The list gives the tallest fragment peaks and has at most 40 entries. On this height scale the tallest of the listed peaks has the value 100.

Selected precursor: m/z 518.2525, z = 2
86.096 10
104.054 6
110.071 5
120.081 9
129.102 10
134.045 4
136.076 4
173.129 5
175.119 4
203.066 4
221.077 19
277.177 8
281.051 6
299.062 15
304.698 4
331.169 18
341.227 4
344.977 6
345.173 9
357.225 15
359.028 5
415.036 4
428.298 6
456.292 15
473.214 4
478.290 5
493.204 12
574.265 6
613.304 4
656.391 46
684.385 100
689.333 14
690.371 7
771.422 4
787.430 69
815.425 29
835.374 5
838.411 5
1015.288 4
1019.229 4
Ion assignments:
134.045 y1
221.077 y2
835.374 y7
357.225 b3
456.292 b4
277.177 b5^2
684.385 b6
815.425 b7
203.066 y2-H2O
173.129 a2
428.298 a4
656.391 a6
787.430 a7
104.054 M immonium
Candidate: TVRVPMMSD
Posterior probability: 0.99
Modified residues: none
Chemical formula: C42H74N12O14S2
Precursor mass error: +1.5 ppm
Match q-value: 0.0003
Protein match: Pigment epithelium-derived factor (Serpinf1, P97298)
Protein's organism: Mus musculus
Observed mass: 1034.490 Da
Order not fixed by the main ion series: T1-V2

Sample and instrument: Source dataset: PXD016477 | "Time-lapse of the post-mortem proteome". Species of origin: Mus musculus. Recorded for this sample: strain: CBB6F1; material: mandible (dentary); genotype: wild type; treatment: post-mortem at 21 °C; time: 24 h post-mortem. Digestion: trypsin. Mass spectrometer: Q Exactive.